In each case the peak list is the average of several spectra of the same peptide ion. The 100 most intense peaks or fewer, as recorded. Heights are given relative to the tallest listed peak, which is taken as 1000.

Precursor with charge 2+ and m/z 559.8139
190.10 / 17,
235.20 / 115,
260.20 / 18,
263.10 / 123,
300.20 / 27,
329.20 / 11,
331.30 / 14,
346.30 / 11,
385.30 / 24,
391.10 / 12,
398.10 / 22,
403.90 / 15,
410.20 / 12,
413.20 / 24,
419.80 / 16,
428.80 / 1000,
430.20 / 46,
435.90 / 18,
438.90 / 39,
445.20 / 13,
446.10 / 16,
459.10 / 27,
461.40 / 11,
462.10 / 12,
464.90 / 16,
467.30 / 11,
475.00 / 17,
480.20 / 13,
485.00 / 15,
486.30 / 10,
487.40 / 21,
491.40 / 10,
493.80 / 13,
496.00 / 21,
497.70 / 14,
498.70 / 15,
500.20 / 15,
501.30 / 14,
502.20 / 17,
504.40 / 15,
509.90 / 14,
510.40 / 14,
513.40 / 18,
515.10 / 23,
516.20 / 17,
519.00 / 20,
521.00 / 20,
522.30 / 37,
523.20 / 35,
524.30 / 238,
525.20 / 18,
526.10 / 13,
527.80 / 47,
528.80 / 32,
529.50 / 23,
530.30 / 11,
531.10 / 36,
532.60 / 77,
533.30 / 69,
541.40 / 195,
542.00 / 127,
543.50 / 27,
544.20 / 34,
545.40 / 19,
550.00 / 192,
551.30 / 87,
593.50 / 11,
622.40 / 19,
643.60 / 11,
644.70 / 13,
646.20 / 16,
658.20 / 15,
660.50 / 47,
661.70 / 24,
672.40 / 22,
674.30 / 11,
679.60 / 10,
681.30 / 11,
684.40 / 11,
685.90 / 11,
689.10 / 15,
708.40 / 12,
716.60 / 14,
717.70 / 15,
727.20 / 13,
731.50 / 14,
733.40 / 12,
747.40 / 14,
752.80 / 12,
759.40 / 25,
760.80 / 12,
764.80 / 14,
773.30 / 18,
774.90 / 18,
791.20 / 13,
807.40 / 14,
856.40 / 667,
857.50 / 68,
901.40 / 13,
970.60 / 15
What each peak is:
459.10  y(4)
672.40  y(6) +NV
759.40  y(7) +S
856.40  y(8) +P
428.80  y(8)(2+)
263.10  b(2) +YV
660.50  b(6)
541.40  y(5)-NH3
544.20  b(5)-NH3
235.20  a(2)
533.30  a(5)
857.50  y(8) iso1
Top candidate: YVPSNVLQAK (confidence 99%)
Mods: none
Order not shown by the fragments: Y1-V2, N5-V6, L7-K10

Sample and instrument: Sample organism: Schizosaccharomyces pombe. Fragmentation used: CID. Fragment tolerance: 0.5 m/z.